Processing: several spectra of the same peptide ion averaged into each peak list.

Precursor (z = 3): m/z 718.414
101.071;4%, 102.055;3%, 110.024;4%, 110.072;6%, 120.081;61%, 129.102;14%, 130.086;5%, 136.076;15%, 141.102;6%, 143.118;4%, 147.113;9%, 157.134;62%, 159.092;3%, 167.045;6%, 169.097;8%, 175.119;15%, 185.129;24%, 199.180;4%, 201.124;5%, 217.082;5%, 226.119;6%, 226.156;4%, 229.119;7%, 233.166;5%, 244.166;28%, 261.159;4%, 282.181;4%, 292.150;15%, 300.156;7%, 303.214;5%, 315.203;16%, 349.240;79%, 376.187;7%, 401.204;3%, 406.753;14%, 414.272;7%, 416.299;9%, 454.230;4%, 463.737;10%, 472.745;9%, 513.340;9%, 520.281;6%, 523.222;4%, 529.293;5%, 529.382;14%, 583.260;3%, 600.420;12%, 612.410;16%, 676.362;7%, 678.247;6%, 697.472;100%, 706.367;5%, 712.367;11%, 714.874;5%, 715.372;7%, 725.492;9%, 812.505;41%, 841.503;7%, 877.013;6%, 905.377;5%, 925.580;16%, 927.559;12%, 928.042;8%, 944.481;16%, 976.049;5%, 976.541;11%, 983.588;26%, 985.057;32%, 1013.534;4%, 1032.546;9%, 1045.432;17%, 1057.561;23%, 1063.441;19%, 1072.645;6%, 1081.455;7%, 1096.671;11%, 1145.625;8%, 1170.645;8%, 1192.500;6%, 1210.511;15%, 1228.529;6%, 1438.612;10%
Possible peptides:
- AIDTASRQTLLGNSLVVVAPK, 99%
Calculated mass: 2152.2216 Da; Matched intensity: 42%; Backbone bonds with an ion: 15 of 20; Order not fixed by the main ion series: A1-I2, S6-R7, Q8-T9, G12-S14
What each peak is:
a2: 157.134
y19++: 985.057
y2: 244.166
y10: 983.588
b2: 185.129
b10: 1057.561
b9: 944.481
y3: 315.203
y6: 612.410
y1-H2O: 129.102
y11: 1096.671
y19-NH3++: 976.541
b9-H2O++: 463.737
y5: 513.340
y7: 725.492
y1: 147.113
b9++: 472.745
b11: 1170.645
internal-AP: 169.097
b3: 300.156
y4: 414.272
internal-ID: 229.119
b7: 715.372
y16++: 841.503
b10-H2O++: 520.281
y17++: 877.013
internal-AP-CO: 141.102
y1-NH3: 130.086
b14-NH3++: 706.367
internal-SL: 201.124
y19-H2O++: 976.049
internal-DT: 217.082
b10++: 529.293
b14++: 714.874
Imm-Q: 101.071
y2-H2O: 226.156
b5-H2O: 454.230
b4: 401.204

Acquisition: Source organism: Escherichia coli. Precursors were fragmented using HCD.